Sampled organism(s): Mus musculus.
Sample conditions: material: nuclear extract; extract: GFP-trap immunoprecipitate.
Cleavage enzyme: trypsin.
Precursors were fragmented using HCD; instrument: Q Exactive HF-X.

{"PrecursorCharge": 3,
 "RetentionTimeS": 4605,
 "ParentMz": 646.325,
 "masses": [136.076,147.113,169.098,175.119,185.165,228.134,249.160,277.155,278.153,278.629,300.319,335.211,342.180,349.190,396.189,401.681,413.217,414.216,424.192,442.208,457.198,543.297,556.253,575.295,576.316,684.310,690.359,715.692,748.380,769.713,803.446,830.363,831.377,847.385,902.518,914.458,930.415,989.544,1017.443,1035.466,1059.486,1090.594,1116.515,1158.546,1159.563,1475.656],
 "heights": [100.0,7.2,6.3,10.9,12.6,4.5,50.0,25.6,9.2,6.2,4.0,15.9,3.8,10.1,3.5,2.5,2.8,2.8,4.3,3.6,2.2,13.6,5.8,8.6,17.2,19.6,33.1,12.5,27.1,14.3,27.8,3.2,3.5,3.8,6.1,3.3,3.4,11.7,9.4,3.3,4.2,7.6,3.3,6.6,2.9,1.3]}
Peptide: PASWNQYTSVLNGGLAMK (firm)
Modifications: none
Monoisotopic mass: 1935.9513 Da
Intensity explained: 59%
Protein: Sal-like protein 4 (Sall4, Q8BX22)
Species: Mus musculus
Specificity: one end was not made by the enzyme
Stretches of unproven order: P1-A2, S3-W4, G13-L15
Fragment matches:
136.076	Y immonium
147.113	y1
169.098	b2
228.134	a3
278.153	y2
342.180	internal LNGG
349.190	y3
414.216	a4
442.208	b4
556.253	b5
576.316	y6
684.310	b6
690.359	y7
748.380	y14(2+)
803.446	y8
902.518	y9
930.415	b8-H2O
989.544	y10
1017.443	b9-H2O
1090.594	y11
1116.515	b10-H2O